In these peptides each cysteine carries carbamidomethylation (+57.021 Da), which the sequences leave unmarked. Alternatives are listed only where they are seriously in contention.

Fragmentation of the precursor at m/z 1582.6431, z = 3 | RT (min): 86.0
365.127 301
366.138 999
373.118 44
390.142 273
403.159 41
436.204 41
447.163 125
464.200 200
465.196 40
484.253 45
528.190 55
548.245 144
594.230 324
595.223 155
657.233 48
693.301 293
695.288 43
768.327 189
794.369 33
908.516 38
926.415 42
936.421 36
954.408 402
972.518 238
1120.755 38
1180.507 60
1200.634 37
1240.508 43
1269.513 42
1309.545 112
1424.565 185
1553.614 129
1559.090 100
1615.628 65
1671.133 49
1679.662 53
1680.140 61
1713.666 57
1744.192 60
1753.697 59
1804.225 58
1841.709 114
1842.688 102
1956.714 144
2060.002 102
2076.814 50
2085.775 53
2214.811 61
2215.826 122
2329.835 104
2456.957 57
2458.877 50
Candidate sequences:
  DTWVEHWPEEDECQDEEN[+0.9840]QKQCQDLGAFTESMVVFGCPN picked at isotope +1 [70%]
  DTWVEHWPEEDECQDEEN[+0.9840]Q[+0.9840]KQCQDLGAFTESMVVFGCPN [10%]
  none of these [20%]
The 1 Da shift has two readings: isotope or deamidation.
Precursor neutral mass: 4744.907 Da (M+1 peak)
Fragment annotation for the first candidate:
* 390.14 = y3+
* 447.16 = y4+
* 594.23 = y5+
* 693.30 = y6+
* 403.16 = b3+
* 768.33 = b6+
* 954.41 = b7+
* 1180.51 = b9+
* 1309.55 = b10+
* 1424.57 = b11+
* 1553.61 = b12+
* 1841.71 = b14+
* 1956.71 = b15+
* 2085.78 = b16+
* 2214.81 = b17+
* 2329.84 = b18+
* 1559.09 = b24++
* 1615.63 = b25++
* 1679.66 = b27++
* 373.12 = y3-NH3+
* 1671.13 = b27-NH3++
* 1744.19 = b28-H2O++
* 926.42 = a7+
* 365.13 = internal-FGC
* 465.20 = internal-FTES
* 2215.83 = b17+ iso1

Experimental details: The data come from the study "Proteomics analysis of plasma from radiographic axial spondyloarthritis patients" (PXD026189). Species sampled: Homo sapiens. The digesting enzyme was trypsin. The data come from Q Exactive HF.